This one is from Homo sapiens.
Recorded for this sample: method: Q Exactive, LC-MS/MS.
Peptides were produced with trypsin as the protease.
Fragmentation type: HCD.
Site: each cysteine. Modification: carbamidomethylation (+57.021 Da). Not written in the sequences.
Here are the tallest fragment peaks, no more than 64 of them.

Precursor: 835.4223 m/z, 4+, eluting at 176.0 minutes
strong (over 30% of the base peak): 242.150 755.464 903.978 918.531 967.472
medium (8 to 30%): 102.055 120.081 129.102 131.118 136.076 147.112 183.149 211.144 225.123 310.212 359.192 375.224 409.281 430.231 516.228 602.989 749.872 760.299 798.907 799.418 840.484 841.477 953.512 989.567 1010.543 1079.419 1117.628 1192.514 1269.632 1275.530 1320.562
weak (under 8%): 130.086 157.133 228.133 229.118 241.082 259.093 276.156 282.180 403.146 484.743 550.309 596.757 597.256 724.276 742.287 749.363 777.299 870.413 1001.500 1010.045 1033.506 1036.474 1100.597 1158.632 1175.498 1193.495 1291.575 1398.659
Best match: LQPFNSSEDSTNLVPLVVESSKPPEVDAPDK
Certainty: 90%
Modifications: none | Elemental formula: C146H232N36O53 | Share of listed intensity explained: 54% | Backbone bonds with an ion: 12 of 30 | Source protein: Soluble lamin-associated protein of 75 kDa (FAM169A, Q9Y6X4) | Protein's organism: Homo sapiens | Measured neutral mass: 3337.660 Da
Peak assignments: 102.055 is immonium E, 120.081 is immonium F, 129.102 is y1-H2O, 130.086 is y1-NH3, 147.112 is y1, 183.149 is PL-CO internal, 211.144 is PL internal, 225.123 is b2-NH3, 228.133 is NL internal, 229.118 is VE internal, 242.150 is b2, 310.212 is LVP internal, 359.192 is y3, 409.281 is VPLV internal, 430.231 is y4, 602.989 is y17³⁺, 798.907 is y15²⁺, 870.413 is y8, 903.978 is y17²⁺, 953.512 is y18²⁺, 967.472 is y9, 1010.045 is y19²⁺, 1010.543 is y19²⁺ 13C, 1269.632 is y12, 1320.562 is b12, 1398.659 is y13